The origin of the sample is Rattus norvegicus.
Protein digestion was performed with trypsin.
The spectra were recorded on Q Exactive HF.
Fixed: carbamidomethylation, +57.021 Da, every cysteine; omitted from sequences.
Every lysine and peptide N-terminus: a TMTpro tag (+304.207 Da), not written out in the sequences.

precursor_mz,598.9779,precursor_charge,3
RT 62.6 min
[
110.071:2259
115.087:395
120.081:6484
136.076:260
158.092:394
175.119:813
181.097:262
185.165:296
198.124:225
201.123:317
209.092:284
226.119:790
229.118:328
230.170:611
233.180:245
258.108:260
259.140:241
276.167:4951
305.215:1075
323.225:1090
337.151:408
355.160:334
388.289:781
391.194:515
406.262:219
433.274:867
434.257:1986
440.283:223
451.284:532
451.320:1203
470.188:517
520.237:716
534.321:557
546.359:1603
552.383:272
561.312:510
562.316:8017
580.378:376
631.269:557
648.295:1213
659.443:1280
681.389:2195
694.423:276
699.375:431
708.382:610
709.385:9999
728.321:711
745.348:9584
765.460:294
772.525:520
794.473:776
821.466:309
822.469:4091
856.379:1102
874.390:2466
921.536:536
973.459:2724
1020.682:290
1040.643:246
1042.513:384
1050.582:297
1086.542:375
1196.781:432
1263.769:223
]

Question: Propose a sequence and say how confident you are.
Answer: EQFLVEPQEDTR (prob. 0.99)

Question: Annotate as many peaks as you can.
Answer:
175.119 → y1
276.167 → y2
391.194 → y3
520.237 → y4
648.295 → y5
745.348 → y6
874.390 → y7
973.459 → y8
1086.542 → y9
434.257 → b1
562.316 → b2
709.385 → b3
822.469 → b4
921.536 → b5
1050.582 → b6
158.092 → y1-NH3
259.140 → y2-NH3
631.269 → y5-NH3
728.321 → y6-NH3
856.379 → y7-H2O
406.262 → a1
534.321 → a2
681.389 → a3
794.473 → a4
198.124 → internal-PQ-CO
201.123 → internal-VE-CO
226.119 → internal-PQ
229.118 → internal-VE
258.108 → internal-QE
337.151 → internal-EPQ-H2O
355.160 → internal-EPQ
470.188 → internal-PQED
120.081 → immonium F
305.215 → whole tag

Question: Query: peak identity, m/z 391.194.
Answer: The ion y3 accounts for m/z 391.194: the last 3 residues (DTR), charge 1+.

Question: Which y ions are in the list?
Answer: y1, y2, y3, y4, y5, y6, y7, y8 and y9.

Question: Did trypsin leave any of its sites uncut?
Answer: Zero missed sites.